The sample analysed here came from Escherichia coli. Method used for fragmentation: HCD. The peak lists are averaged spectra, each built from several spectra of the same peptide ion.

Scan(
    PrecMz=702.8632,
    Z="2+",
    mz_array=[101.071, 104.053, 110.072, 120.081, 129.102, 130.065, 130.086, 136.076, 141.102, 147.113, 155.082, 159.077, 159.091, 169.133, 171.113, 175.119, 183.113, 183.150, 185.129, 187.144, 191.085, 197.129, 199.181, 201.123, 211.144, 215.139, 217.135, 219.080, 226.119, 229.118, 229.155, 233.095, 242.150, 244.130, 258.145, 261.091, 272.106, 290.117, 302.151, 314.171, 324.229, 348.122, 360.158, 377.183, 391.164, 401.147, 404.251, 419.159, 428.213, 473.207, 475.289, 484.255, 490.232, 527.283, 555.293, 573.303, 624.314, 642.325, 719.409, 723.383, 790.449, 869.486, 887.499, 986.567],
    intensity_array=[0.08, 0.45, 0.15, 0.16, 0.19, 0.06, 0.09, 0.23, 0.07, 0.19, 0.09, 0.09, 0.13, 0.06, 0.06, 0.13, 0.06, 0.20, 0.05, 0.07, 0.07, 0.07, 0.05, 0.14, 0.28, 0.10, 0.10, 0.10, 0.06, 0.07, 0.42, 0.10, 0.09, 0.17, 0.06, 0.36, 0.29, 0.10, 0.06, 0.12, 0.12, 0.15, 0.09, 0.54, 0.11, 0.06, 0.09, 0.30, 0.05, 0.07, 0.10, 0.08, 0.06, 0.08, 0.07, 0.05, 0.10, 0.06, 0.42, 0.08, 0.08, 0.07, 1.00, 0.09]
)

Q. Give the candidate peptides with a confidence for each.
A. ASMEVPAPFAGTVK
Est. probability: 99%

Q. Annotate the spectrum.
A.
immonium M 104.053
immonium F 120.081
y1-H2O 129.102
y1-NH3 130.086
y1 147.113
b2 159.077
internal VP-CO 169.133
internal TV-H2O 183.113
internal SM-CO 191.085
internal VP 197.129
internal TV 201.123
internal SM 219.080
internal EV 229.118
y2-NH3 229.155
internal ME-CO 233.095
internal GTV 258.145
internal ME 261.091
b3-H2O 272.106
b3 290.117
internal SME 348.122
internal MEV 360.158
internal FAGT 377.183
a4 391.164
b4-H2O 401.147
y4 404.251
b4 419.159
y5 475.289
internal PAPFA 484.255
internal PFAGTV 573.303
y7 719.409
y8 790.449
y9-H2O 869.486
y9 887.499
y10 986.567

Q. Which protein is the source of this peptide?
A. Dihydrolipoyllysine-residue acetyltransferase component of pyruvate dehydrogenase complex (aceF, P06959), residues 145 to 158.

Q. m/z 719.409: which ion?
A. The ion observed at m/z 719.409 is y7. It represents the last 7 residues (PFAGTVK), charge 1+.

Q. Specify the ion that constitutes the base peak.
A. The ion y9 accounts for m/z 887.499: the last 9 residues (PAPFAGTVK), charge 1+.

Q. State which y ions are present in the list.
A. y1, y4, y5, y7, y8, y9 and y10.